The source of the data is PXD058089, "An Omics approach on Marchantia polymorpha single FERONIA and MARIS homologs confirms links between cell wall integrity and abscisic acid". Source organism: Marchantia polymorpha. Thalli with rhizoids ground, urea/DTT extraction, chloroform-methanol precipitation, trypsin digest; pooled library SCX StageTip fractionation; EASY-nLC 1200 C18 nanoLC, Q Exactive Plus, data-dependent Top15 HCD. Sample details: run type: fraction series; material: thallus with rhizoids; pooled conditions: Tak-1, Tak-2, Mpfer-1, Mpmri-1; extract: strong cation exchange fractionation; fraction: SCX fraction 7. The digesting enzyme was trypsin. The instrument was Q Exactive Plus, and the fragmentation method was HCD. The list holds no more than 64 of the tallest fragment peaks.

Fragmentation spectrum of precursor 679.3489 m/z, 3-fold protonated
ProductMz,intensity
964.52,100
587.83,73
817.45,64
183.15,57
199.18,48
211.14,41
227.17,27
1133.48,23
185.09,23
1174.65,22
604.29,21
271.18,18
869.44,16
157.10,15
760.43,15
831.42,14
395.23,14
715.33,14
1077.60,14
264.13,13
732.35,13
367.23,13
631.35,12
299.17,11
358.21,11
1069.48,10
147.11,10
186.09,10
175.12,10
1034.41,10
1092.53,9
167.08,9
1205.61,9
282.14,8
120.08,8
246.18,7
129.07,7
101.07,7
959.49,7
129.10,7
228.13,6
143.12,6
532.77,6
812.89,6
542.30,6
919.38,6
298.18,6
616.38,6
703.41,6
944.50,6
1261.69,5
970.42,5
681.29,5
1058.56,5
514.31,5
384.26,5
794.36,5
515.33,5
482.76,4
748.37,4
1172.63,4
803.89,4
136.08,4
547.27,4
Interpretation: AGGLLEEGHDLLVQGGDEVK [0.99]
Mods: none
Error: +1.3 ppm
Explained intensity: 20%
Measured neutral mass: 2035.025 Da
Peak annotations: a2 = 101.07 | b2 = 129.07 | y1 = 147.11 | b3 = 186.09 | y2 = 246.18 | a4 = 271.18 | b4 = 299.17 | y5 = 547.27 | y6 = 604.29 | y7-NH3 = 715.33 | y7 = 732.35 | y14++ = 748.37 | y15-H2O++ = 803.89 | y15++ = 812.89 | y8 = 831.42 | y16++ = 869.44 | y9 = 944.50 | b11 = 1092.53 | b12 = 1205.61